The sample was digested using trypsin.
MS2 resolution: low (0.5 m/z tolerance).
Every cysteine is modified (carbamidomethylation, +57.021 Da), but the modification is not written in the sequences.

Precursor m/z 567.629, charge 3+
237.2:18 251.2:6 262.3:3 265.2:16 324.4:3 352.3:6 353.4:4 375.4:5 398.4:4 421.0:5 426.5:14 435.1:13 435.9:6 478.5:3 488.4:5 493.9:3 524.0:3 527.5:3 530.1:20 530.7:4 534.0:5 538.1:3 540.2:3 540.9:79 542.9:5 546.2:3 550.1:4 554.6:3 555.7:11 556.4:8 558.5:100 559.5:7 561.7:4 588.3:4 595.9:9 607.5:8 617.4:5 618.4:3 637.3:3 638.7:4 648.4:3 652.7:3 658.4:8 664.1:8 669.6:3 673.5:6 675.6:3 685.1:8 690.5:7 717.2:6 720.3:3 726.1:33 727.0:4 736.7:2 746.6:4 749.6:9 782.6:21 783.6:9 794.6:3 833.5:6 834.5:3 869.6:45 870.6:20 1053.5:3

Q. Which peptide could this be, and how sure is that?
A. LHFLHGYSEELLSR
Chance of being right: 99%

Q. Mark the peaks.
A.
b2 251.2
y2 262.3
y3 375.4
b7++ or y11+++ 435.1
y4 488.4
y9++ 527.5
y13+++ 530.1
b9++ 542.9
y10++ 595.9
b10++ 607.5
y5 617.4
y5 isotope 618.4
b5 648.4
b12++ 720.3
y12++ 726.1
y6 746.6
y13++ 794.6
y7 833.5
y7 isotope 834.5
y9 1053.5

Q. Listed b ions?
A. b2, b5, b9, b10 and b12.